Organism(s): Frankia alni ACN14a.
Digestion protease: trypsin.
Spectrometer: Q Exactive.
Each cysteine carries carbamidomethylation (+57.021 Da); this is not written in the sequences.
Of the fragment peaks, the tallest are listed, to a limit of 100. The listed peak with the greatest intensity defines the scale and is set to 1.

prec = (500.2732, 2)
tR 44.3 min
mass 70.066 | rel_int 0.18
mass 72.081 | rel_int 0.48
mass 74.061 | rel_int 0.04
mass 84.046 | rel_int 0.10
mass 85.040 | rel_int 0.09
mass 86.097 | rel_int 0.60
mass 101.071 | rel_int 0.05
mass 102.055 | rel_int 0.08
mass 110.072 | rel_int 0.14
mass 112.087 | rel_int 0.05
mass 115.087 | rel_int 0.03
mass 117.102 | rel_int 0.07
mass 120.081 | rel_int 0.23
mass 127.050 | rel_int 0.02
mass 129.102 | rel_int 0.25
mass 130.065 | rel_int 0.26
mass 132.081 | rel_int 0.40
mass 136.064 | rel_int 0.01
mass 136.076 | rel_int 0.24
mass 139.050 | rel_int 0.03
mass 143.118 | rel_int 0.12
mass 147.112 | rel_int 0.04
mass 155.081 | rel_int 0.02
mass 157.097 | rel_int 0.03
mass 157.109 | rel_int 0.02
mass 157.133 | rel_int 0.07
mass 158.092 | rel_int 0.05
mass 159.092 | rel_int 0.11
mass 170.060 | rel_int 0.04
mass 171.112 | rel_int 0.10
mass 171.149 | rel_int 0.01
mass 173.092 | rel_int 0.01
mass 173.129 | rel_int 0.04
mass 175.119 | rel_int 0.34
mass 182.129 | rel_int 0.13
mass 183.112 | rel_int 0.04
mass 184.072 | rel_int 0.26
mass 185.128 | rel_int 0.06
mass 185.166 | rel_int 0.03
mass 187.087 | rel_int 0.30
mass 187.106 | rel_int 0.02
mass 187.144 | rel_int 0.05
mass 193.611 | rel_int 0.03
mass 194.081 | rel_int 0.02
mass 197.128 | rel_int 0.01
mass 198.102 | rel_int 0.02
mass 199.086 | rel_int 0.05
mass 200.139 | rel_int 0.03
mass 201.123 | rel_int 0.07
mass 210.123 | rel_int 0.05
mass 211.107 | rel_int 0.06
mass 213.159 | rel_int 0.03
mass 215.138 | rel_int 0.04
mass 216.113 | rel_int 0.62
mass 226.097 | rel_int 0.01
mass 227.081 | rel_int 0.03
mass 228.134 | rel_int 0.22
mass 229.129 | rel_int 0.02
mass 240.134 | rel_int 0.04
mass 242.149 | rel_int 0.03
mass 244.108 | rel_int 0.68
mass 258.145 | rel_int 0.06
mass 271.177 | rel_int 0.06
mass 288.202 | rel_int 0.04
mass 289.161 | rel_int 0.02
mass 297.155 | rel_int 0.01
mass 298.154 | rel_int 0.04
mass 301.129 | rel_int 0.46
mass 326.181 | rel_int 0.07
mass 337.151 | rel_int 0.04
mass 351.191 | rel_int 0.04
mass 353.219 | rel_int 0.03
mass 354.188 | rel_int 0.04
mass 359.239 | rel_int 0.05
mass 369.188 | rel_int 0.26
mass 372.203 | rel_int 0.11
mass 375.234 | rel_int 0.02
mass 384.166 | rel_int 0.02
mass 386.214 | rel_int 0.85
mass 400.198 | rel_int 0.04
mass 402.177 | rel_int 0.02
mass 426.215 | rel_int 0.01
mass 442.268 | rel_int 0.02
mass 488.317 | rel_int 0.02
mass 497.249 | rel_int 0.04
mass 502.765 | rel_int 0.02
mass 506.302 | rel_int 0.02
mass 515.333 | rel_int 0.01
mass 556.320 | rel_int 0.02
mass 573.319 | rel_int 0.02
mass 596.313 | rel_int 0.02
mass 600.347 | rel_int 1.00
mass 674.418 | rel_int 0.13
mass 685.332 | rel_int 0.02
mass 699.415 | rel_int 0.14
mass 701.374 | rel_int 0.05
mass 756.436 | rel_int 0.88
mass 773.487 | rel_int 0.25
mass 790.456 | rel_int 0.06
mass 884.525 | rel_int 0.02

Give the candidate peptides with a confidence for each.
GWGVTIPGGR (99%)

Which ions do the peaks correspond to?
ion	m/z
y(1)	175.119
y(3)	289.161
y(4)	386.214
y(6)	600.347
y(7)	699.415
y(8)	756.436
b(2)	244.108
b(3)	301.129
b(4)	400.198
y(1)-H2O	157.109
y(1)-NH3	158.092
y(4)-NH3	369.188
b(2)-H2O	226.097
b(6)-H2O	596.313
a(2)	216.113
a(4)	372.203
int GV-CO	129.102
int PG	155.081
int GV	157.097
int VT-CO	173.129
int VT-H2O	183.112
int TI-CO	187.144
int TI-H2O	197.128
int VT	201.123
int TI	215.138
int GVT-H2O	240.134
int GVT	258.145
immonium P	70.066
immonium V	72.081
immonium T	74.061
immonium L/I	86.097
immonium R-NH3	112.087
immonium W	159.092